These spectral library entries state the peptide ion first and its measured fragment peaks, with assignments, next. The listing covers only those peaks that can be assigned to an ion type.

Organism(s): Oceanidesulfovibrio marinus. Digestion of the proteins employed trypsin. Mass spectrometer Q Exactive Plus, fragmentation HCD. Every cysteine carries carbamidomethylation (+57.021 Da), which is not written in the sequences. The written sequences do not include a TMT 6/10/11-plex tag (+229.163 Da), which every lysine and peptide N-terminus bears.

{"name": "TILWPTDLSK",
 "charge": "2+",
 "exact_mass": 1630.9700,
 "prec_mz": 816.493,
 "x": [159.09,230.17,331.22,376.28,416.30,444.30,463.31,529.39,539.37,557.39,576.39,743.46,807.49,889.52,1056.60,1075.60,1188.68],
 "I": [6,100,13,27,4,21,7,7,3,78,14,19,4,33,4,10,5],
 "ion": ["imm. W","cleaved tag","b1","y1","a2","b2","y2","a3","b3-H2O","b3","y3","b4","p-H2O++","y6","b7","y7","y8"]}
How sure: probable
Also possible: TILWTPDLSK (outside chance)

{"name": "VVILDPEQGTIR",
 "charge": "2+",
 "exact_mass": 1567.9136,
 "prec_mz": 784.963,
 "x": [158.09,175.12,227.10,230.17,301.24,329.24,355.16,400.31,428.31,429.25,513.39,541.39,557.30,574.33,654.47,769.50,776.45,782.41,800.42,915.45,995.60,1028.54,1141.62,1240.69],
 "I": [2,17,3,47,14,33,2,2,22,2,2,16,2,10,9,72,4,2,100,4,3,5,6,10],
 "ion": ["y1-NH3","y1","internal PE","cleaved tag","a1","b1","internal PEQ","a2","b2","y4-NH3","a3","b3","y5-NH3","y5","b4","b5","p-NH3++","y7-H2O","y7","y8","b7","y9","y10","y11"]}
How sure: secure

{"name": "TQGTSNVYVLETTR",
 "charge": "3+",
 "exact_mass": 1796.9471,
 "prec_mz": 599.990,
 "x": [101.07,136.08,158.09,175.12,184.07,185.16,202.08,213.16,230.17,235.14,243.13,259.14,263.14,276.17,331.22,377.21,459.28,488.25,499.27,506.26,516.30,617.34,619.34,686.37,704.38,718.41,790.43,818.42,881.47,889.49,917.49,980.54,1080.55],
 "I": [6,100,5,20,5,6,8,4,21,22,4,4,12,6,4,24,6,4,7,33,13,24,75,9,14,57,5,68,63,7,34,4,9],
 "ion": ["imm. Q","imm. Y","y1-NH3","y1","internal SN-H2O","internal VL-CO","internal SN","internal VL","cleaved tag","internal VY-CO","internal LE","y2-NH3","internal VY","y2","b1","y3","b2","y4-H2O","b3-NH3","y4","b3","b4","y5","b5-H2O","b5","y6","a6","b6","y7","a7","b7","y8","b8"]}
How sure: secure

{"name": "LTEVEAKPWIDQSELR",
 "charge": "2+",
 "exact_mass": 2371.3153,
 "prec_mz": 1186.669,
 "x": [159.09,175.12,230.17,288.20,315.26,343.25,444.30,545.35,573.34,614.32,615.31,632.34,672.41,747.36,773.46,786.44,801.46,871.00,872.49,900.50,1015.54,1143.58,1177.66,1229.75,1500.85,1571.88,1625.97,1700.94,1741.00,2030.09,2085.13],
 "I": [5,25,49,31,8,33,9,4,26,12,4,100,18,10,4,8,25,7,14,11,10,66,25,53,6,11,7,5,34,10,7],
 "ion": ["imm. W","y1","cleaved tag","y2","a1","b1","b2","a3","b3","y5-H2O","y5-NH3","y5","b4","y6","a5","y11++","b5","b11++","b6","y13++","y15++","y9","p-H2O++","b7","y10","y11","b10","y12","b11","y15","b14"]}
How sure: secure